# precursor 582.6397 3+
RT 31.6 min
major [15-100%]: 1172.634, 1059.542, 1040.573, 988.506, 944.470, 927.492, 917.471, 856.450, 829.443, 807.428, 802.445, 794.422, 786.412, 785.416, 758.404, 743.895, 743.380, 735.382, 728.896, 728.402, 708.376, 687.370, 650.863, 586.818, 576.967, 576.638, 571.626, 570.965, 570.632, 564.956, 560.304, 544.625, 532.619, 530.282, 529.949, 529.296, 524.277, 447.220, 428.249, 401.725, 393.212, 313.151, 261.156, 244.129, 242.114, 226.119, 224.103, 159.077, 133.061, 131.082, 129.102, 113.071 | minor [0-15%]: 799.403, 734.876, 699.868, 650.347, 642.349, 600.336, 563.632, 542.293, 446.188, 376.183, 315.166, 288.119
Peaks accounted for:
y1 133.061
y2 261.156
y2^2 131.082
y3 376.183
y4 447.220
y5 560.304
y7 802.445
y7^2 401.725
y8 917.471
y9 988.506
y10 1059.542
y11 1172.634
y11^2 586.818
y12^2 650.863
y13^2 708.376
y14^2 743.895
y15^2 794.422
y15^3 529.949
y16^3 563.632
b2 159.077
b5 446.188
b7 687.370
b8 758.404
b9 829.443
b10 944.470
b13^2 650.347
b15^2 743.380
b16^2 807.428
y2-NH3 244.129
y5-H2O 542.293
y7-NH3 785.416
y7-NH3^2 393.212
y12-NH3^2 642.349
y13-NH3^2 699.868
y14-NH3^2 735.382
b3-H2O 242.114
b4-H2O 313.151
precursor-H2O^3 576.638
precursor-NH3^3 576.967
internal TAD 288.119
internal ADK 315.166
internal ADKI 428.249
y15^3 M+1 530.282
Call: GTTADKIAADNKLADKN (99%)
Modified residues: none; Calculated mass: 1744.8955 Da; Precursor error: +1.0 ppm; Bonds covered: 15 of 16; From protein: Immunoglobulin G-binding protein A (spa, P38507); Residues: 431-447; Protein's organism: Staphylococcus aureus

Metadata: This sample is of Homo sapiens origin. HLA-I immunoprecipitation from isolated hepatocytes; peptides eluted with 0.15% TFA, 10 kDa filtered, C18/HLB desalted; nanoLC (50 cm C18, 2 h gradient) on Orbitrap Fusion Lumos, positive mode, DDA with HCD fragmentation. Sample conditions: extract: HLA-I bound peptides (immunoprecipitation). Protease treatment was omitted before the peptides were measured. These are HCD spectra acquired on Orbitrap Fusion Lumos.